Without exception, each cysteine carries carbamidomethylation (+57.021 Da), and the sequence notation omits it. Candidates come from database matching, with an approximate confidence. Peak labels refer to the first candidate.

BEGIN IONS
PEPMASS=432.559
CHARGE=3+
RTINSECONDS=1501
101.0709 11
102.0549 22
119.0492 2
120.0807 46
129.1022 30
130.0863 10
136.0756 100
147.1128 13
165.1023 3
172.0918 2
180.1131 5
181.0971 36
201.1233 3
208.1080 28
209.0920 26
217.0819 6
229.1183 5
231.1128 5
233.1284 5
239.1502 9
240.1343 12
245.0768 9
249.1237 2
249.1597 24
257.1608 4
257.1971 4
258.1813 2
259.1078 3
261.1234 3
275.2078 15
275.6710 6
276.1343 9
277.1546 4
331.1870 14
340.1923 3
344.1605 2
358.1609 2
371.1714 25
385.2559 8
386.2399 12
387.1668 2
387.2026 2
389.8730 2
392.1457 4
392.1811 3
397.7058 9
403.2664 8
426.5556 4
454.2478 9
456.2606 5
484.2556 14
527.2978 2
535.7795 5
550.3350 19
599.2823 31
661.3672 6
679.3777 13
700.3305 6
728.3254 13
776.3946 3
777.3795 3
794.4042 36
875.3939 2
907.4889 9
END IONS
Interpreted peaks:
- y1, 147.11
- y2, 275.21
- y3, 403.27
- y4, 550.34
- y4^2, 275.67
- y5, 679.38
- y5^2, 340.19
- y6, 794.40
- y6^2, 397.71
- y7, 907.49
- y7^2, 454.25
- y8^2, 535.78
- y9^3, 389.87
- y1-H2O, 129.10
- y1-NH3, 130.09
- y2-H2O, 257.20
- y2-NH3, 258.18
- y3-H2O, 385.26
- y3-NH3, 386.24
- y5-H2O, 661.37
- y5-H2O^2, 331.19
- y6-H2O, 776.39
- y6-NH3, 777.38
- b2-H2O, 208.11
- b2-NH3, 209.09
- b3-H2O, 371.17
- b4-H2O, 484.26
- b5-H2O, 599.28
- b6-H2O, 728.33
- b7-H2O, 875.39
- a1, 101.07
- parent-H2O^3, 426.56
- int LD-CO, 201.12
- int DE-CO, 217.08
- int LD, 229.12
- int PY-CO, 233.13
- int DE, 245.08
- int YL-CO, 249.16
- int QK, 257.16
- int PY, 261.12
- int FQ, 276.13
- int YL, 277.15
- int LDE, 358.16
- int DEF, 392.15
- int YLD, 392.18
- imm. E, 102.05
- imm. F, 120.08
- imm. Y, 136.08
Shortlist: {"QPYLDEFQKK": "almost certain"}
Calculated monoisotopic mass: 1294.6558 Da; Explained intensity: 87%; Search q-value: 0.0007; Termini: one end was not made by the enzyme; Residues the ladder does not order: none

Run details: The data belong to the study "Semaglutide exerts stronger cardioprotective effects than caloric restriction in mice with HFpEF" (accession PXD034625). Sample: Mus musculus. The sample: material: blood plasma. Digest: trypsin. Fragmented by HCD.